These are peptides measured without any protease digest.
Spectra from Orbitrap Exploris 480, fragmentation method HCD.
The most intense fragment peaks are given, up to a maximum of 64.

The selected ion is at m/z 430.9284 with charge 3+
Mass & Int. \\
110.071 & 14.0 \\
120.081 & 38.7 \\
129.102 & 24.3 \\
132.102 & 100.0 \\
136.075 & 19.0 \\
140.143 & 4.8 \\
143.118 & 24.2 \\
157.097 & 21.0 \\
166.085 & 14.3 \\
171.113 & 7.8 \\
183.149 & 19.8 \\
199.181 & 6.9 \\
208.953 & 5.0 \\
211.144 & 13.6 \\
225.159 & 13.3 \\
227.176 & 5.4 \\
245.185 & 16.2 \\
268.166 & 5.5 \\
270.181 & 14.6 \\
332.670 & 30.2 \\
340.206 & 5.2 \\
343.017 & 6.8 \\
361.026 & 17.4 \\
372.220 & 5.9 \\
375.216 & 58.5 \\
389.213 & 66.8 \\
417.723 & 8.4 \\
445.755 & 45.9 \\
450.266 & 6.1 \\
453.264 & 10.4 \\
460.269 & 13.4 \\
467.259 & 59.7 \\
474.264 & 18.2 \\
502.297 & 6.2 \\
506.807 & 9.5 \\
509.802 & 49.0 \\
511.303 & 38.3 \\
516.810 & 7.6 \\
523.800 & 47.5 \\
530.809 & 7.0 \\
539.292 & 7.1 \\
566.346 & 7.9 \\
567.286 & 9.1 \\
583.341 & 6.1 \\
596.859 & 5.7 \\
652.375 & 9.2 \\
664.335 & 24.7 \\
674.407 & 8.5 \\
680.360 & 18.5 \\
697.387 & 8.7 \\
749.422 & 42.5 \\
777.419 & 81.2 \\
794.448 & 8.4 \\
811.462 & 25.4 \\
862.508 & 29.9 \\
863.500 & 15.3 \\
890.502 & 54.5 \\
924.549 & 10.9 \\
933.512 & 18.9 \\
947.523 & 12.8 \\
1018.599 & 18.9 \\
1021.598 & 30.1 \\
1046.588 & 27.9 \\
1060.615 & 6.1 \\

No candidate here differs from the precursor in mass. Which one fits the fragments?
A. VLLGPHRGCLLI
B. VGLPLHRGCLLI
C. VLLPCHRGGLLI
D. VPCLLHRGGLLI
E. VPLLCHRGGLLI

Choose B, VGLPLHRGCLLI. The b and y ions that match come to 8 for A, 13 for B, 6 for C, 6 for D and 6 for E.

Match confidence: 99%
Peak assignments:
110.071	imm. H
129.102	a2
132.102	y1
157.097	b2
227.176	y2-H2O
245.185	y2
268.166	internal-GLP
270.181	b3
467.259	b9²⁺
511.303	y9²⁺
523.800	b10²⁺
664.335	internal-PLHRGC
674.407	y6
811.462	y7
924.549	y8
933.512	b9
1018.599	a10
1021.598	y9
1046.588	b10